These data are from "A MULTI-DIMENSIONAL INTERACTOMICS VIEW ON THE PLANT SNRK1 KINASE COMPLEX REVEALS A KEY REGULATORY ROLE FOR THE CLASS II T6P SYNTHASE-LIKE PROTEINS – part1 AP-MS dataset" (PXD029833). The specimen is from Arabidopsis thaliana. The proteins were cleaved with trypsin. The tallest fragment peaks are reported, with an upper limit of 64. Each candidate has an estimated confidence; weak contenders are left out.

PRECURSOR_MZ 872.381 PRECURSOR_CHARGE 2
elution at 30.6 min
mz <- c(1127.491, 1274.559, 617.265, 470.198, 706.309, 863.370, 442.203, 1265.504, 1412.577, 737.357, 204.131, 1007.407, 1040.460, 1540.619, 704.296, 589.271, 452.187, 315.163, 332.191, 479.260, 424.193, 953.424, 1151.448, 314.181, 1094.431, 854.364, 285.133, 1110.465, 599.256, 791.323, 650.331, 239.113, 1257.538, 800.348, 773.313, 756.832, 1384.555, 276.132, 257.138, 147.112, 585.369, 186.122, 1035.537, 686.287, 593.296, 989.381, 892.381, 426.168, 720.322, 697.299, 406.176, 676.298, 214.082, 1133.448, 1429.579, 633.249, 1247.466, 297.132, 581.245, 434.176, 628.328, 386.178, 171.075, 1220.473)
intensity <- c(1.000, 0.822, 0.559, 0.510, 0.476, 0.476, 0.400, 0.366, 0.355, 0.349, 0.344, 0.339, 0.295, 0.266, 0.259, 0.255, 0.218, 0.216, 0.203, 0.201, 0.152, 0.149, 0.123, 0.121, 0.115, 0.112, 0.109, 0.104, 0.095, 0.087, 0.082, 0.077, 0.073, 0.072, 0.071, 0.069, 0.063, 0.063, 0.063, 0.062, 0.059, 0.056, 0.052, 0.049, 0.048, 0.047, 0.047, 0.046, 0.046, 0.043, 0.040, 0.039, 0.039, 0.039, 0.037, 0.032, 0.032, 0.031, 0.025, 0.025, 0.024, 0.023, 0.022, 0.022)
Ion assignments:
  147.112 y1
  204.131 y2
  332.191 y3
  479.260 y4
  593.296 y5
  650.331 y6
  737.357 y7
  953.424 y9
  1040.460 y10
  1127.491 y11
  1274.559 y12
  706.309 y13(2+)
  756.832 y14(2+)
  800.348 y15(2+)
  470.198 b5
  617.265 b6
  704.296 b7
  791.323 b8
  892.381 b9
  1007.407 b10
  1094.431 b11
  1151.448 b12
  1265.504 b13
  633.249 b13(2+)
  1412.577 b14
  1540.619 b15
  186.122 y2-18
  314.181 y3-18
  315.163 y3-17
  720.322 y7-17
  1110.465 y11-17
  1257.538 y12-17
  697.299 y13-18(2+)
  214.082 b3-18
  452.187 b5-18
  599.256 b6-18
  686.287 b7-18
  773.313 b8-18
  989.381 b10-18
  1133.448 b12-18
  1247.466 b13-18
  442.203 a5
  589.271 a6
  676.298 a7
  863.370 precursor-18(2+)
  239.113 int TH
  257.138 int HF-28
  276.132 int FQ
  285.133 int HF
  386.178 int THF
Possible sequences:
1) SGSTHFSSTDSGNFQGK, probability 99%
Explained intensity: 93% | Backbone bonds with an ion: 15 of 16